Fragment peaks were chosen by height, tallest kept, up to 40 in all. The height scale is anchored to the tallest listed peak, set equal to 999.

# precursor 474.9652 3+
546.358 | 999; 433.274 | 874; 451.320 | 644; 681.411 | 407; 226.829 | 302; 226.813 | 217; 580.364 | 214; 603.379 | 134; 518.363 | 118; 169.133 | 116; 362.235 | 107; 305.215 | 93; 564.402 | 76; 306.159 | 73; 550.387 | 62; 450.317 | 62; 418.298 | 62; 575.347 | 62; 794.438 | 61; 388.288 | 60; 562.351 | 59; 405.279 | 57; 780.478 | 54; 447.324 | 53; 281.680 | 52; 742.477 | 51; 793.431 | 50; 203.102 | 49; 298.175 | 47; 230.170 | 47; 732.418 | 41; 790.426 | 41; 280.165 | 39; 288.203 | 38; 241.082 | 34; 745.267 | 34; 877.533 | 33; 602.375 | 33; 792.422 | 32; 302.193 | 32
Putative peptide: [TMTpro]-QIPVTEK[TMTpro], probability 0.99
Modifications: a TMTpro tag on the N-terminus and a TMTpro tag on K7; Formula: C52[13C]14H113N11[15N]4O18; Monoisotopic mass: 1421.8739 Da; Precursor error: -0.1 ppm; Order taken from the database: none
Fragment annotation: y1+ 451.320 | y2+ 580.364 | y3+ 681.411 | y4+ 780.478 | y5+ 877.533 | b1+ 433.274 | b2+ 546.358 | b4+ 742.477 | y2-H2O+ 562.351 | y2-H2O++ 281.680 | a1+ 405.279 | a2+ 518.363 | PVT-H2O internal 280.165 | PVT internal 298.175 | cleaved tag 305.215

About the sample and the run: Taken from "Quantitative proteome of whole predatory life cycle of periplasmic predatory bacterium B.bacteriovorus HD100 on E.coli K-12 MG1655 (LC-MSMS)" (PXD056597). The sample was prepared from Bdellovibrio bacteriovorus HD100. Experimental condition: strain: HD100 and K-12 MG1655; material: cell pellet; genotype: wild type; medium: Ca/HEPES buffer. Peptides were generated by digestion with trypsin. Instrument: Orbitrap Fusion Lumos.